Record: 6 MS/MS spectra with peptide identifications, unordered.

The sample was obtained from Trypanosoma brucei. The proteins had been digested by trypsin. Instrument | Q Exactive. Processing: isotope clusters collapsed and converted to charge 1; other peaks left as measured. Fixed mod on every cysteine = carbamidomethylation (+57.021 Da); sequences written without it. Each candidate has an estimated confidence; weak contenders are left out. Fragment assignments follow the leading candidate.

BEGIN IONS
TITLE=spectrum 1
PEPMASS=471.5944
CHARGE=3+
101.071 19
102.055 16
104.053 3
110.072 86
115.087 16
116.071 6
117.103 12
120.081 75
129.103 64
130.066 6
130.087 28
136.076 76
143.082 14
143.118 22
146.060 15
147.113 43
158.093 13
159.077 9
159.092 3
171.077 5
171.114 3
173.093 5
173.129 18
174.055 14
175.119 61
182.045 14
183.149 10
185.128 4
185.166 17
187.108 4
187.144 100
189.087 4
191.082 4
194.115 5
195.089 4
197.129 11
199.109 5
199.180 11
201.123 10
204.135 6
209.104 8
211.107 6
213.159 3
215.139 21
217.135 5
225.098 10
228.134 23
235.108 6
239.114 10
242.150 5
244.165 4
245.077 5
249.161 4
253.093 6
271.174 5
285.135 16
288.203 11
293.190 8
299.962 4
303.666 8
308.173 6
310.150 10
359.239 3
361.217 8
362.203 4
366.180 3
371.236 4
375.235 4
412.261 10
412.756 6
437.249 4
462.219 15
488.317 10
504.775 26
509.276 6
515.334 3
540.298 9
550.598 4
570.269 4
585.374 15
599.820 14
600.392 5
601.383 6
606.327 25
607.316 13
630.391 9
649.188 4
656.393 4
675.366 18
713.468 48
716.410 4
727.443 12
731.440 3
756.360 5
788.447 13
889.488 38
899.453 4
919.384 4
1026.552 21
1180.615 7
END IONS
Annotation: y1 +R at 175.119; y2 +L at 288.203; y4 +NI at 515.334; y5 +C at 675.366; y6 +I at 788.447; y7 +T at 889.488; y8 +H at 1026.552; y10^2 +TA at 599.820; b2 +TL at 215.139; y1-17 at 158.093; y2-17 at 271.174; y8-18^2 at 504.775; y9-18^2 at 540.298; y10-18 at 1180.615; b2-18 at 197.129; b6-18 at 607.316; a2 at 187.144; TAH internal at 310.150; immonium H at 110.072
Putative IDs:
1. TLTAHTICNILR [0.99]
Calculated mass: 1411.7606 Da

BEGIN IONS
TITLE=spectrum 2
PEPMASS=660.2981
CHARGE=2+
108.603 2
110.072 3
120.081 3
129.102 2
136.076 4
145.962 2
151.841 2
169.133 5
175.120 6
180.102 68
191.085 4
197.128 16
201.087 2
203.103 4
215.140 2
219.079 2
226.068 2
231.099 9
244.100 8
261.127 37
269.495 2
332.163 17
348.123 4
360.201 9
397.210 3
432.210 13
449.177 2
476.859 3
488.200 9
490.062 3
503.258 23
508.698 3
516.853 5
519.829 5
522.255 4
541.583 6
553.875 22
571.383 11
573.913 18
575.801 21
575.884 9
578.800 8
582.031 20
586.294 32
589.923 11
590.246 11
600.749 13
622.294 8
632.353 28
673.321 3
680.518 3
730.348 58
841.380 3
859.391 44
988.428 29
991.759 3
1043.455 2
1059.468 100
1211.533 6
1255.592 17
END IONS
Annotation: y1 +R at 175.120; y3 +AN at 360.201; y5 +PE at 586.294; y6 +S at 673.321; y7 +G at 730.348; y8 +E at 859.391; y9 +E at 988.428; y10 +A at 1059.468; b2 +LM[Oxidation] at 261.127; b3 +A at 332.163; b5 +EE at 590.246; y8-18 at 841.380; b2-64 at 197.128; b4-64 at 397.210; M[Oxidation]A-28 internal at 191.085; AE internal at 201.087; M[Oxidation]A internal at 219.079; M[Oxidation]AE internal at 348.123
Putative IDs:
1. LM[Oxidation]AEEGSPEANR [0.99]
Calculated mass: 1318.5823 Da

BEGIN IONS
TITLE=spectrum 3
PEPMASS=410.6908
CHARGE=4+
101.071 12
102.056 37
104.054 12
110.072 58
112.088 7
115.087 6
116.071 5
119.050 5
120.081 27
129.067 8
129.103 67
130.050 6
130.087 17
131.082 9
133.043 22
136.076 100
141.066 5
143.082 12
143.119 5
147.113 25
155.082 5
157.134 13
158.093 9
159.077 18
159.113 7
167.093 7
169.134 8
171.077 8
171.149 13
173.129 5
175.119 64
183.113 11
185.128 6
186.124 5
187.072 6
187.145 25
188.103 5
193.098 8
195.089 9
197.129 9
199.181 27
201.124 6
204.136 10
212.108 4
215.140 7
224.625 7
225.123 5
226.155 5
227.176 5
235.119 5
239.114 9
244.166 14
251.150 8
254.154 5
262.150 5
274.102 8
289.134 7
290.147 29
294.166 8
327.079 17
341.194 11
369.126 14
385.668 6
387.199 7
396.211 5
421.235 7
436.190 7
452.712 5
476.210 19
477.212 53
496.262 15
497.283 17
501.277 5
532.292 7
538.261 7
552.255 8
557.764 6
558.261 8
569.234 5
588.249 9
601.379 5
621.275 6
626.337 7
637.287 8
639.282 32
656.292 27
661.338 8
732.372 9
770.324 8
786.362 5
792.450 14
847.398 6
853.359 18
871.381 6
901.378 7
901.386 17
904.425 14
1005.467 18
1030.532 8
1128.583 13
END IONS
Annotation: y1 +R at 175.119; y4 +SPH at 496.262; y5 +C at 656.292; b2 +RH at 294.166; b3^2 +E at 212.108; b4 +E at 552.255; b5 +S at 639.282; b6 +M at 770.324; b6^2 at 385.668; b7 +T at 871.381; b7^2 at 436.190; y1-17 at 158.093; b5-18 at 621.275; b7-18 at 853.359; immonium E at 102.056; immonium M at 104.054; immonium H at 110.072; immonium R-17 at 112.088; immonium C(cam) at 133.043
Putative IDs:
1. RHEESMTICSPHR [0.99]
Calculated mass: 1638.7355 Da

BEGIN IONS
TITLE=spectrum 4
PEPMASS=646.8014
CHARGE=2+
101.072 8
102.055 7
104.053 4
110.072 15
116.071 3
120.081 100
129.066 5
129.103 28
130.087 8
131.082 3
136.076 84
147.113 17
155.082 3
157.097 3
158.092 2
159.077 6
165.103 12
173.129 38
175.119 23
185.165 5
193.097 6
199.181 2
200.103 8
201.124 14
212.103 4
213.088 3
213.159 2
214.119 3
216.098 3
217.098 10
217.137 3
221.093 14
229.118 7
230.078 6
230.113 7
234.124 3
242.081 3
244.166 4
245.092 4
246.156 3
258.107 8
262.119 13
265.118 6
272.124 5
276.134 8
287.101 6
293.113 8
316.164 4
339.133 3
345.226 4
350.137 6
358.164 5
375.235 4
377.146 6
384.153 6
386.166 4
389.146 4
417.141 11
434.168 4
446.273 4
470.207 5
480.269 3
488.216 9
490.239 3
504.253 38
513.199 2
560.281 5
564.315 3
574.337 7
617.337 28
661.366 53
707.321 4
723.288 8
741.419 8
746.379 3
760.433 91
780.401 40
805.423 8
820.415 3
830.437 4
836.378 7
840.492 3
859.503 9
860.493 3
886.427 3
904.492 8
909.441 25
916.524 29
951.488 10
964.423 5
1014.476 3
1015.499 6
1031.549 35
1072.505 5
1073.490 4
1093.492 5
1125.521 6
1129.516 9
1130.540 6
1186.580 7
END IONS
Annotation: y1 +R at 175.119; y5 at 504.253; y6 +L at 617.337; y7 +Y at 780.401; y8 +E at 909.441; y9 +Y at 1072.505; b2 +YG at 221.093; b3 +Y at 384.153; b4 +E at 513.199; y1-17 at 158.092; y3-17 at 316.164; a2 at 193.097; GYE internal at 350.137; immonium E at 102.055; immonium Y at 136.076
Putative IDs:
1. YGYEYLGNTGR [0.99]
Calculated mass: 1291.5833 Da

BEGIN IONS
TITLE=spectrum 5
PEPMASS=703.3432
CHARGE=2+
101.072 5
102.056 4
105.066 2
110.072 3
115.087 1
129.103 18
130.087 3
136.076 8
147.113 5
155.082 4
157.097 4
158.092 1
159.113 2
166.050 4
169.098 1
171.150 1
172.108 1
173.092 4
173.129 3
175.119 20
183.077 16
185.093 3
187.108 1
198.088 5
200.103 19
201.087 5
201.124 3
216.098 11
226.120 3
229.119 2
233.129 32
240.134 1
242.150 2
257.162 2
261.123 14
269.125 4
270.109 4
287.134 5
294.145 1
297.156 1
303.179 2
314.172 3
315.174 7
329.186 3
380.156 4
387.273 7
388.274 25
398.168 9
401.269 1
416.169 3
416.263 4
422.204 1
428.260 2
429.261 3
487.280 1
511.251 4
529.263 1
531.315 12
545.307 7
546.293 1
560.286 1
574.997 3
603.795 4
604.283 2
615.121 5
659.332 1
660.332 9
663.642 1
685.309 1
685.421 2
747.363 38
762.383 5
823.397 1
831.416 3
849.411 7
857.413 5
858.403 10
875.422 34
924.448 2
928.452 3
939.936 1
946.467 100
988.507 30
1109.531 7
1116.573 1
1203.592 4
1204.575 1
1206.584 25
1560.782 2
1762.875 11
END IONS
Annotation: y1 +K at 147.113; y5 at 531.315; y7 +CA at 762.383; y8 +S at 849.411; y9 +P at 946.467; y10 +Y at 1109.531; y11 +P at 1206.584; y11^2 at 603.795; b2 +AQ at 200.103; b3 +P at 297.156; y1-18 at 129.103; y1-17 at 130.087; y9-18 at 928.452; b2-17 at 183.077; a2 at 172.108; immonium Q at 101.072; immonium Y at 136.076
Putative IDs:
1. AQPYPSCAPSTVK [0.99]
Calculated mass: 1404.6708 Da

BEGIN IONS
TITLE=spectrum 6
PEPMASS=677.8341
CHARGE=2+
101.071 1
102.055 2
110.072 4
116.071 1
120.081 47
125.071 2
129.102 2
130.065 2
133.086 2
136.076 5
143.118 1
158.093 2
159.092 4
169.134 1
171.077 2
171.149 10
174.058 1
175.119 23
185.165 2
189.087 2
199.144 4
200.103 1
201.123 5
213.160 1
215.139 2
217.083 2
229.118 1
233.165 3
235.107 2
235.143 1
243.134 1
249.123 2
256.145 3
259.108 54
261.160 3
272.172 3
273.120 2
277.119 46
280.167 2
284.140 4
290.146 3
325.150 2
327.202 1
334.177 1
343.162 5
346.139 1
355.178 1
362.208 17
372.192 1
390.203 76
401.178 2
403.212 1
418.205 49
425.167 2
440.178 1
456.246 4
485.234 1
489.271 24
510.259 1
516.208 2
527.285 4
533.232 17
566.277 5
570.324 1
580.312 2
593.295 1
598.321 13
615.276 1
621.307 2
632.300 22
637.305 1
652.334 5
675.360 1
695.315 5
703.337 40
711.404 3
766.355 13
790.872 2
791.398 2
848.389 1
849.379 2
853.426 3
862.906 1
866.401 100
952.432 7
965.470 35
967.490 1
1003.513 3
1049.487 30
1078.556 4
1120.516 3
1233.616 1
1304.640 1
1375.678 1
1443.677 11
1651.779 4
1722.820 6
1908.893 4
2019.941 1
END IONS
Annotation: y1 +R at 175.119; y2 +D at 290.146; y4 +GA at 418.205; y5 +D at 533.232; y6 +V at 632.300; y7 +A at 703.337; y8 +Y at 866.401; y9 +V at 965.470; y10 +L at 1078.556; b2 +[Acetyl]-SF at 277.119; b3 +L at 390.203; b4 +V at 489.271; b5 +Y at 652.334; y1-17 at 158.093; y2-17 at 273.120; y4-17 at 401.178; y5-17 at 516.208; y6-17 at 615.276; y8-18 at 848.389; y8-17 at 849.379; b2-18 at 259.108; b3-18 at 372.192; a1 at 102.055; a2 at 249.123; a3 at 362.208; LV-28 internal at 185.165; LV internal at 213.160; FL-28 internal at 233.165; YA internal at 235.107; FL internal at 261.160; VYA internal at 334.177; AVDG internal at 343.162; immonium F at 120.081; immonium Y at 136.076
Putative IDs:
1. [Acetyl]-SFLVYAVDGADR [0.99]
Calculated mass: 1353.6565 Da